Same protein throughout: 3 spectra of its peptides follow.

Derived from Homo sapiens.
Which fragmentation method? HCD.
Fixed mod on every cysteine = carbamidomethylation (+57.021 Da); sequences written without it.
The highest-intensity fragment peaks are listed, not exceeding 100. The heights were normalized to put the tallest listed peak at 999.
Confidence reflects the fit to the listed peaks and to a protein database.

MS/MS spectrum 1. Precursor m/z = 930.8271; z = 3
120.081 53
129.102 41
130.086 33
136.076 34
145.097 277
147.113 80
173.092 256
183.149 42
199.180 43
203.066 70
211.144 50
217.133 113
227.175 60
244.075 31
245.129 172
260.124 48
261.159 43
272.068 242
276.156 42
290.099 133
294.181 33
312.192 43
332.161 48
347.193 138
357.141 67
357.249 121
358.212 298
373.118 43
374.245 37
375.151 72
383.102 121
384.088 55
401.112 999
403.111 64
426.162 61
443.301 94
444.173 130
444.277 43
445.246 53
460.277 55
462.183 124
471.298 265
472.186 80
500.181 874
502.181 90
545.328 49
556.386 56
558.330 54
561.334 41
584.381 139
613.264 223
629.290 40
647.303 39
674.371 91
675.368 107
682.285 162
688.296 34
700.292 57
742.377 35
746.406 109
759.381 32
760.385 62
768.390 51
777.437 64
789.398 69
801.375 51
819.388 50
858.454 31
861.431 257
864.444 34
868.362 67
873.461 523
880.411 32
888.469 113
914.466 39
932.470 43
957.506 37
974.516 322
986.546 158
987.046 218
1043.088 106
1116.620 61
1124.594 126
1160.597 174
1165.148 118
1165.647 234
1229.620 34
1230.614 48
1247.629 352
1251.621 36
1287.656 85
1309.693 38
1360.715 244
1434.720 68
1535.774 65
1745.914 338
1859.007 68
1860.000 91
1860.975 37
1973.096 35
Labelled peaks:
* 147.113 = y(1)
* 357.249 = y(3)
* 444.277 = y(4)
* 545.328 = y(5)
* 674.371 = y(6)
* 789.398 = y(7)
* 888.469 = y(8)
* 1124.594 = y(10)
* 1287.656 = y(11)
* 1434.720 = y(12)
* 1535.774 = y(13)
* 768.390 = y(13)(2+)
* 1745.914 = y(15)
* 873.461 = y(15)(2+)
* 1859.007 = y(16)
* 986.546 = y(17)(2+)
* 1043.088 = y(18)(2+)
* 1116.620 = y(19)(2+)
* 1165.148 = y(20)(2+)
* 1309.693 = y(23)(2+)
* 173.092 = b(2)
* 260.124 = b(3)
* 375.151 = b(4)
* 462.183 = b(5)
* 819.388 = b(8)
* 932.470 = b(9)
* 129.102 = y(1)-H2O
* 130.086 = y(1)-NH3
* 759.381 = y(13)-H2O(2+)
* 357.141 = b(4)-H2O
* 444.173 = b(5)-H2O
* 688.296 = b(7)-H2O
* 801.375 = b(8)-H2O
* 914.466 = b(9)-H2O
* 145.097 = a(2)
* 290.099 = internal-SDS
* 294.181 = internal-PLT-H2O
* 312.192 = internal-PLT
* 332.161 = internal-SPF
* 358.212 = internal-PFL
* 374.245 = internal-FLI
* 445.246 = internal-SPFL
* 471.298 = internal-PFLI
* 584.381 = internal-PFLIL
* 120.081 = imm(F)
* 136.076 = imm(Y)
* 987.046 = y(17)(2+) isotope
* 1165.647 = y(20)(2+) isotope
* 1860.000 = y(16) isotope
Peptide candidates: {"TASDSPFLILPLTFYHVVDETSPLK": "99%"}

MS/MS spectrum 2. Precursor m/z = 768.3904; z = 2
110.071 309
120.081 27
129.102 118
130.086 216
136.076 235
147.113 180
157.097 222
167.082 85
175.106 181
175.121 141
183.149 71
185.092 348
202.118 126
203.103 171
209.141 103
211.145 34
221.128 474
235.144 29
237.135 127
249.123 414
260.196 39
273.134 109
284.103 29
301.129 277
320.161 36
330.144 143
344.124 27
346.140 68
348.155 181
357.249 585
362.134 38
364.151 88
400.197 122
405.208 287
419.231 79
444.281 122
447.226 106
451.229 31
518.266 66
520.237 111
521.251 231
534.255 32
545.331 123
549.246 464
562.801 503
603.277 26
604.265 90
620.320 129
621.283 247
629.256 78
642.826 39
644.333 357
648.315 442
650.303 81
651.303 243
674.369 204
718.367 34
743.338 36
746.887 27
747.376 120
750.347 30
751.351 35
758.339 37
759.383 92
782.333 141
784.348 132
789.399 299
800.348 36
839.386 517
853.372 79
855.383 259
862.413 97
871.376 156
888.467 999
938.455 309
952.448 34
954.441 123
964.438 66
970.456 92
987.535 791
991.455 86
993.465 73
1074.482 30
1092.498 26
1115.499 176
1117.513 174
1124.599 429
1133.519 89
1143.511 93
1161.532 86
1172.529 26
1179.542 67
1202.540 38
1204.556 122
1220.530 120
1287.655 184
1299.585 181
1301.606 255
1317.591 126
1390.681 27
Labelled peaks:
* 147.113 = y(1)
* 260.196 = y(2)
* 357.249 = y(3)
* 444.281 = y(4)
* 545.331 = y(5)
* 674.369 = y(6)
* 789.399 = y(7)
* 888.467 = y(8)
* 987.535 = y(9)
* 1124.599 = y(10)
* 562.801 = y(10)(2+)
* 1287.655 = y(11)
* 644.333 = y(11)(2+)
* 249.123 = b(2)
* 549.246 = b(4)
* 648.315 = b(5)
* 747.376 = b(6)
* 862.413 = b(7)
* 991.455 = b(8)
* 1092.498 = b(9)
* 1179.542 = b(10)
* 129.102 = y(1)-H2O
* 130.086 = y(1)-NH3
* 1074.482 = b(9)-H2O
* 1161.532 = b(10)-H2O
* 221.128 = a(2)
* 521.251 = a(4)
* 620.320 = a(5)
* 759.383 = precursor-H2O(2+)
* 157.097 = internal-SP-CO
* 167.082 = internal-SP-H2O
* 183.149 = internal-PL-CO
* 185.092 = internal-SP
* 209.141 = internal-HV-CO
* 211.145 = internal-PL
* 237.135 = internal-HV
* 273.134 = internal-YH-CO
* 301.129 = internal-YH
* 400.197 = internal-YHV
* 451.229 = internal-HVVD
* 110.071 = imm(H)
* 120.081 = imm(F)
* 136.076 = imm(Y)
Peptide candidates: {"TFYHVVDETSPLK": "99%"}

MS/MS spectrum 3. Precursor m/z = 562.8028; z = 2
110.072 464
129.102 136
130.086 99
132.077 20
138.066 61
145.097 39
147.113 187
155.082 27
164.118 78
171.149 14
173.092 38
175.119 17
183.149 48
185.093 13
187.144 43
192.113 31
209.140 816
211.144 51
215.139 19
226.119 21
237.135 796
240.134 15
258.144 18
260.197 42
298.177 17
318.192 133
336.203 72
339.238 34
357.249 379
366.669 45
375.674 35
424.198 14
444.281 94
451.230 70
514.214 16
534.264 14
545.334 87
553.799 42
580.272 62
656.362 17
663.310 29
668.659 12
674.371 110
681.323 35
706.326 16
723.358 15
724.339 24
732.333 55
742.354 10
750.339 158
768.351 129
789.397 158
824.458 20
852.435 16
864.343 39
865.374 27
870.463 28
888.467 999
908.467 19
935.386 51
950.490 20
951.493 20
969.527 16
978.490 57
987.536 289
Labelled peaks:
* 147.113 = y(1)
* 260.197 = y(2)
* 357.249 = y(3)
* 444.281 = y(4)
* 545.334 = y(5)
* 674.371 = y(6)
* 789.397 = y(7)
* 888.467 = y(8)
* 987.536 = y(9)
* 237.135 = b(2)
* 336.203 = b(3)
* 451.230 = b(4)
* 580.272 = b(5)
* 681.323 = b(6)
* 768.351 = b(7)
* 978.490 = b(9)
* 129.102 = y(1)-H2O
* 130.086 = y(1)-NH3
* 339.238 = y(3)-H2O
* 656.362 = y(6)-H2O
* 870.463 = y(8)-H2O
* 969.527 = y(9)-H2O
* 318.192 = b(3)-H2O
* 663.310 = b(6)-H2O
* 750.339 = b(7)-H2O
* 375.674 = b(7)-H2O(2+)
* 424.198 = b(8)-H2O(2+)
* 209.140 = a(2)
* 950.490 = a(9)
* 553.799 = precursor-H2O(2+)
* 183.149 = internal-PL-CO
* 185.093 = internal-SP
* 211.144 = internal-PL
* 298.177 = internal-SPL
* 110.072 = imm(H)
* 951.493 = a(9) isotope
Peptide candidates: {"HVVDETSPLK": "99%"}

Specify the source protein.
ATP-sensitive inward rectifier potassium channel 10 (KCNJ10, P78508).

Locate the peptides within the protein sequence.
TASDSPFLILPLTFYHVVDETSPLK (242-266), TFYHVVDETSPLK (254-266), HVVDETSPLK (257-266).

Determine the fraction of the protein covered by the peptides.
That is 25 of 379 residues, so 7%.